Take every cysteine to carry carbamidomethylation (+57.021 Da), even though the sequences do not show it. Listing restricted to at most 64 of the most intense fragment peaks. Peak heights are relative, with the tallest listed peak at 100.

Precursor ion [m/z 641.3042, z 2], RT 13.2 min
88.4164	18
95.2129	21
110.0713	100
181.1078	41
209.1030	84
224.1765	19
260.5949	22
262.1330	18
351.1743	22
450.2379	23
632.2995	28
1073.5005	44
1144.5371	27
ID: HAAAVMHSESGGK
Conf.: highly likely
Chemical formula: C52H84N18O18S; Precursor error: +0.5 ppm; Bond coverage: 4 of 12; Measured neutral mass: 1280.594 Da; Stretches of unproven order: M6-K13
Fragment annotation: 1073.5005 -> y11, 1144.5371 -> y12, 209.1030 -> b2, 351.1743 -> b4, 450.2379 -> b5, 262.1330 -> b3-H2O, 181.1078 -> a2, 632.2995 -> p-H2O++, 110.0713 -> immonium H

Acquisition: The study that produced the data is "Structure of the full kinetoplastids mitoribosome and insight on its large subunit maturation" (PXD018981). Species listed for the study: Leishmania tarentolae and Trypanosoma cruzi cruzi. The enzyme used for digestion was trypsin. Instrument used: Q Exactive.